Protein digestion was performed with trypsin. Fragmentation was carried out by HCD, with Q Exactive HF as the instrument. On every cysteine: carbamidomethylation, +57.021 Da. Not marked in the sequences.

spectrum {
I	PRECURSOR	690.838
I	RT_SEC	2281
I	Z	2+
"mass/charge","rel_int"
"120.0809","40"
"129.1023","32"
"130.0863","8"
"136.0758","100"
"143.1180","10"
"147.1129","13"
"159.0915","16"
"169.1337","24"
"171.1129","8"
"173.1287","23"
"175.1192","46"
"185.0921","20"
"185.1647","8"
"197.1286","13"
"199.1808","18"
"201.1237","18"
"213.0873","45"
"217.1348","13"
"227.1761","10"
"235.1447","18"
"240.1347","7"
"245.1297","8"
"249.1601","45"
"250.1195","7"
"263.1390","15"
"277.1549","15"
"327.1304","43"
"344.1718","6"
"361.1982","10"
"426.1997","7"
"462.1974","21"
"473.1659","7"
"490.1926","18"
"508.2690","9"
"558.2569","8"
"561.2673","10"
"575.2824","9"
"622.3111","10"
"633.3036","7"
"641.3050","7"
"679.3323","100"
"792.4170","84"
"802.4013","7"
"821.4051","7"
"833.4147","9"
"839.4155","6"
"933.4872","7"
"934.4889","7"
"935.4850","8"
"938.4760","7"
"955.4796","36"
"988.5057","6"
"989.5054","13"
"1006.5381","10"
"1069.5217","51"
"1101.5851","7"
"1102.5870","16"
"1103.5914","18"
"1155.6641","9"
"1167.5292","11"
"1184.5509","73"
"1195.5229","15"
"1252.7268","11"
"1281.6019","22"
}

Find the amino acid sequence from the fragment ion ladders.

Precursor neutral mass is 1379.661 Da (m/z 690.838, charge state 2+).

Beginning at water plus a proton (19.018), read the y ions from the C-terminus:
y1 175.1192: +156.1014 = R
y2 361.1982: +186.0790 = W
y3 508.2690: +147.0708 = F
y4 622.3111: +114.0421 = N
y5 679.3323: +57.0212 = G
y6 792.4170: +113.0847 = L/I
y7 955.4796: +163.0626 = Y
y8 1069.5217: +114.0421 = N
y9 1184.5509: +115.0292 = D
y10 1281.6019: +97.0510 = P
Delta (MH+ - last y): 99.07 = V

The b series goes from the N-terminus, and its starting value is a proton (1.007):
b2 197.1286: +196.1213 = a gap that fits P + V (order open)
b4 426.1997: +229.0711 = a gap that fits D + N (order open)

For the matched peptide, VPDNYLGNFWR, the calculated mass is 1379.662 Da. These steps cannot tell L from I.

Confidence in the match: 99%
Explained peaks: 120.0809 F immonium; 136.0758 Y immonium; 143.1180 internal LG-CO; 159.0915 W immonium; 169.1337 a2; 171.1129 internal LG; 175.1192 y1; 185.0921 internal PD-CO; 197.1286 b2; 213.0873 internal PD; 249.1601 internal YL-CO; 277.1549 internal YL; 327.1304 internal PDN; 344.1718 y2-NH3; 361.1982 y2; 426.1997 b4; 490.1926 internal PDNY; 508.2690 y3; 622.3111 y4; 641.3050 y10++; 679.3323 y5; 792.4170 y6; 955.4796 y7; 1069.5217 y8; 1167.5292 y9-NH3; 1184.5509 y9; 1281.6019 y10